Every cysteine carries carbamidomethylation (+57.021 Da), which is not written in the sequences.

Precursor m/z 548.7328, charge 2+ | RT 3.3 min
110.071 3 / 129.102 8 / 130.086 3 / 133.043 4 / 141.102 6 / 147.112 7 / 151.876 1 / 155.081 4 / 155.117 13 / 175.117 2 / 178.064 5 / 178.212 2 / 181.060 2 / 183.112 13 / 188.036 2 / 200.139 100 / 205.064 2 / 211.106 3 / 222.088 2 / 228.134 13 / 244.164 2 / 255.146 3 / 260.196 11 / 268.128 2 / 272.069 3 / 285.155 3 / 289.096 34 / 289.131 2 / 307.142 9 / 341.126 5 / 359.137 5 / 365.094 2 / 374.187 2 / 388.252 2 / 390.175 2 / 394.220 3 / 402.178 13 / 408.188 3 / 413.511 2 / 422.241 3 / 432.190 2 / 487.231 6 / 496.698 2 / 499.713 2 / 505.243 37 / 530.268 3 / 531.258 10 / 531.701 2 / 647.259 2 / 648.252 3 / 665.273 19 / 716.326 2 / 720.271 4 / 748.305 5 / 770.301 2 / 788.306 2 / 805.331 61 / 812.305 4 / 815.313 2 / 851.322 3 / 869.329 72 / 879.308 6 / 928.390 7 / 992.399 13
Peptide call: NIGM(+15.99)CPTCK
Probability: 0.99
PTMs: oxidation on M4; Elemental formula: C42H73N13O15S3; Calculated mass: 1095.4511 Da; Mass error: -0.1 ppm; Matched intensity: 67%; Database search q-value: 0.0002; Neutral mass: 1095.451 Da; Stretches of unproven order: N1-I2
Interpreted peaks: 147.112 -> y1; 307.142 -> y2; 408.188 -> y3; 505.243 -> y4; 665.273 -> y5; 812.305 -> y6; 869.329 -> y7; 228.134 -> b2; 285.155 -> b3; 432.190 -> b4; 129.102 -> y1-H2O; 130.086 -> y1-NH3; 289.131 -> y2-H2O; 390.175 -> y3-H2O; 487.231 -> y4-H2O; 647.259 -> y5-H2O; 648.252 -> y5-NH3; 748.305 -> y6-CH4SO; 805.331 -> y7-CH4SO; 851.322 -> y7-H2O; 211.106 -> b2-NH3; 268.128 -> b3-NH3; 200.139 -> a2; 205.064 -> internal GM(+15.99); 341.126 -> internal CPT-H2O; 359.137 -> internal CPT; 365.094 -> internal GM(+15.99)C; 133.043 -> immonium C(cam)

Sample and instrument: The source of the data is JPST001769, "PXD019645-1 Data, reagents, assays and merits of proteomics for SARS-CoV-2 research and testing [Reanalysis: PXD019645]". The proteins underwent trypsin digestion. The peptides were measured on Orbitrap Fusion Lumos.